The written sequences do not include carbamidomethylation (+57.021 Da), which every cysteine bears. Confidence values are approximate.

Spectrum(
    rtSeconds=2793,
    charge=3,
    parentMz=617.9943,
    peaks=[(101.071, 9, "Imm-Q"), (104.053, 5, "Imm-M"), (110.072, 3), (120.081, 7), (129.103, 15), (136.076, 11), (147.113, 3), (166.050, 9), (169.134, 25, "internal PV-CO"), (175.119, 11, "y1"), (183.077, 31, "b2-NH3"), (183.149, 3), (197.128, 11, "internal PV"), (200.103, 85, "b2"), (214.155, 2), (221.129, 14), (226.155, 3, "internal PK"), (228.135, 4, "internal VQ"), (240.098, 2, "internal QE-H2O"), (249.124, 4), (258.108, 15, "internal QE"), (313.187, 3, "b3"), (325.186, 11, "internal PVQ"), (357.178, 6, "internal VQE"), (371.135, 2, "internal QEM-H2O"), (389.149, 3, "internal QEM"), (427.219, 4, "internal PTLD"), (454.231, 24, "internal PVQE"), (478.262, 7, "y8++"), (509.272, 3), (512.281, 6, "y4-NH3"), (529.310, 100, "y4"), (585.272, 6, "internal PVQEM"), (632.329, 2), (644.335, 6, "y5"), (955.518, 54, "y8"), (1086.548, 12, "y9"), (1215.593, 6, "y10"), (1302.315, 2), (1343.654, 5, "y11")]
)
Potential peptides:
  AQIPVQEMPTLDPKER 99%
Formula: C80H134N22O26S
Calculated monoisotopic mass: 1850.9560 Da
Precursor mass error: +2.7 ppm
Bond coverage: 9 of 15
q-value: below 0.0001
Residues the ladder does not order: A1-Q2, P4-V5, P9-L11, P13-E15

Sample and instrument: Digestion protease: trypsin. Data were collected on Q Exactive.